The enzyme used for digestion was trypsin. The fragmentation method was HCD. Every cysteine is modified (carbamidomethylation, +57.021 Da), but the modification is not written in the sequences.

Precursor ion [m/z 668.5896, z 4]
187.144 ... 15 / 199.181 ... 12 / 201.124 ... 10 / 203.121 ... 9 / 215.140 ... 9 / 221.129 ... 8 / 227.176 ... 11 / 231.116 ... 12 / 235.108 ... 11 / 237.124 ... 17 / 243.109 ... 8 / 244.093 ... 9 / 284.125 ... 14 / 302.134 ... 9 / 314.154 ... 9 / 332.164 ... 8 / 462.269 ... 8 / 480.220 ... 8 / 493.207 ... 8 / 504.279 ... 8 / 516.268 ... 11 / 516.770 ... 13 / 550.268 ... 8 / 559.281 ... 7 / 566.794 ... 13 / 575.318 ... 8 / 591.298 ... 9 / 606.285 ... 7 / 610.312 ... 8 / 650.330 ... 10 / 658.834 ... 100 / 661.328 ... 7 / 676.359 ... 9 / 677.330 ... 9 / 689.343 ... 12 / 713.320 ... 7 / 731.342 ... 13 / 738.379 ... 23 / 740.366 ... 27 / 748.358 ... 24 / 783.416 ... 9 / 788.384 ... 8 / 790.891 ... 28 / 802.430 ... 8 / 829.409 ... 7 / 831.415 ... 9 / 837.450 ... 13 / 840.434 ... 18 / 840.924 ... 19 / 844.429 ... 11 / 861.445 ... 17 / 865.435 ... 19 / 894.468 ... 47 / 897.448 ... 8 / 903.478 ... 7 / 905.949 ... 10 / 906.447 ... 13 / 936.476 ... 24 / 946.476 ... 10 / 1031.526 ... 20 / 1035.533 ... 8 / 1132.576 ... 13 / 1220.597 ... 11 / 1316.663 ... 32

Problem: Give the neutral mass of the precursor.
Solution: Result 2670.329 Da; calc: (m/z − 1.00728) × 4.

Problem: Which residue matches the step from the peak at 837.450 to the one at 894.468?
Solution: Gap of 57.018 observed, consistent with residue mass 57.021 for glycine (G).

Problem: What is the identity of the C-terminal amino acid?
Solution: R, that is, arginine.

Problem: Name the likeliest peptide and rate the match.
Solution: YSNQLAAIMVTYPSTHGVFESSIR - 99%

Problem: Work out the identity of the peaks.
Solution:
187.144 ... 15 none / 199.181 ... 12 none / 201.124 ... 10 VT internal / 203.121 ... 9 MV-CO internal / 215.140 ... 9 none / 221.129 ... 8 none / 227.176 ... 11 none / 231.116 ... 12 MV internal / 235.108 ... 11 none / 237.124 ... 17 none / 243.109 ... 8 NQ internal / 244.093 ... 9 none / 284.125 ... 14 none / 302.134 ... 9 none / 314.154 ... 9 MVT-H2O internal / 332.164 ... 8 MVT internal / 462.269 ... 8 y(4)+ / 480.220 ... 8 PSTHG internal / 493.207 ... 8 b(4)+ / 504.279 ... 8 none / 516.268 ... 11 y(9)++ / 516.770 ... 13 y(9)++ isotope / 550.268 ... 8 none / 559.281 ... 7 none / 566.794 ... 13 y(10)++ / 575.318 ... 8 none / 591.298 ... 9 none / 606.285 ... 7 b(5)+ / 610.312 ... 8 y(11)++ / 650.330 ... 10 y(12)-NH3++ / 658.834 ... 100 y(12)++ / 661.328 ... 7 none / 676.359 ... 9 none / 677.330 ... 9 b(6)+ / 689.343 ... 12 y(19)+++ / 713.320 ... 7 none / 731.342 ... 13 b(7)-NH3+ / 738.379 ... 23 y(6)+ / 740.366 ... 27 y(13)++ / 748.358 ... 24 b(7)+ / 783.416 ... 9 none / 788.384 ... 8 none / 790.891 ... 28 y(14)++ / 802.430 ... 8 none / 829.409 ... 7 none / 831.415 ... 9 y(15)-H2O++ / 837.450 ... 13 y(7)+ / 840.434 ... 18 y(15)++ / 840.924 ... 19 none / 844.429 ... 11 b(8)-NH3+ / 861.445 ... 17 b(8)+ / 865.435 ... 19 none / 894.468 ... 47 y(8)+ / 897.448 ... 8 none / 903.478 ... 7 none / 905.949 ... 10 y(16)++ / 906.447 ... 13 y(16)++ isotope / 936.476 ... 24 none / 946.476 ... 10 none / 1031.526 ... 20 y(9)+ / 1035.533 ... 8 none / 1132.576 ... 13 y(10)+ / 1220.597 ... 11 none / 1316.663 ... 32 y(12)+